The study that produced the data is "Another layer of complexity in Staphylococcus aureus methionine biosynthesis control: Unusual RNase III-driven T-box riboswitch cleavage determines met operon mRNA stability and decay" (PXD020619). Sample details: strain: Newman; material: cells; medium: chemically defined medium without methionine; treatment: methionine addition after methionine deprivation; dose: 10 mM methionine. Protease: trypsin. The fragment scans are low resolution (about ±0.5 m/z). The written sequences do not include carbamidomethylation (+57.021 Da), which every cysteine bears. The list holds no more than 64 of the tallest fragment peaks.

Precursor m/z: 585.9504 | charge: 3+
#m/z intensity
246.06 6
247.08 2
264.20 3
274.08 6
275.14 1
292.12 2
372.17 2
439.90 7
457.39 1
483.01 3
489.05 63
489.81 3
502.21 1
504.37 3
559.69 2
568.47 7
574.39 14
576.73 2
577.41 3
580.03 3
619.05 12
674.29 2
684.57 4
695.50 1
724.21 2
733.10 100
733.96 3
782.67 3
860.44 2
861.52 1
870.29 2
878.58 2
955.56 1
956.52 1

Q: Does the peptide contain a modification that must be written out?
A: Modifications to report: none.

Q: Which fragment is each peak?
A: 264.20 a2, 274.08 b2-H2O, 489.05 y12^3+, 504.37 y8^2+, 568.47 y9^2+, 580.03 parent-H2O^3+, 619.05 y10^2+, 684.57 y11^2+, 733.10 y12^2+, 782.67 b13-H2O^2+

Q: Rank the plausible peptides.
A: QYPMTQEGFEKLER
Confidence: 99%
Close rivals: -

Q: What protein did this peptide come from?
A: Transcription elongation factor GreA (greA, A6QHF1), residues 6 to 19.